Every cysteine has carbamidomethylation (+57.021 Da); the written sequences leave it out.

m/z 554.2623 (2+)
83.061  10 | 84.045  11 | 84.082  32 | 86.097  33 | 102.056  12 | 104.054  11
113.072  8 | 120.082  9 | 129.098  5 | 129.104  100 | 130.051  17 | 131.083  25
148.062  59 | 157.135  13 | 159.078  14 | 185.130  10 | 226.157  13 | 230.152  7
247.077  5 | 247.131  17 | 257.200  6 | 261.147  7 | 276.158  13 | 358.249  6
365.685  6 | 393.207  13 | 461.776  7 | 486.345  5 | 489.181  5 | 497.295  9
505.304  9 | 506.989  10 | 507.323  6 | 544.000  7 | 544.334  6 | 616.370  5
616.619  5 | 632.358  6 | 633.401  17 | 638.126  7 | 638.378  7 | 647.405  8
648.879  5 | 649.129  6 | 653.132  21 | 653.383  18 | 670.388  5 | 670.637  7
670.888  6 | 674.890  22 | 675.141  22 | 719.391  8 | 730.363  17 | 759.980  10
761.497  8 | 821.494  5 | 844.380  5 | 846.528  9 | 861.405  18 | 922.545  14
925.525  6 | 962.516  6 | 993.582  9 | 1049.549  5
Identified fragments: 148.062 is y1 +E; 247.131 is y2 +V; 730.363 is b6; 365.685 is b6^2+; 861.405 is b7 +M; 130.051 is y1-18; 844.380 is b7-17; 489.181 is internal NMQD; 84.045 is immonium E-18; 84.082 is immonium K-17; 86.097 is immonium L/I; 102.056 is immonium E; 104.054 is immonium M
Candidates, best first:
1. LKNMQDMVE [high, 90%]
Modified residues: none | Molecular formula: C45H78N12O16S2 | Explained intensity: 30% | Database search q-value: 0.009 | Protein's organism: Homo sapiens | Neutral mass: 1106.510 Da

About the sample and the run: Organism: Homo sapiens. Sample conditions: material: cell lysate affinity pull-down; extract: anti-HA pull-down. Proteolytic enzyme: Glu-C. Spectra from Orbitrap Fusion Lumos, fragmentation method HCD.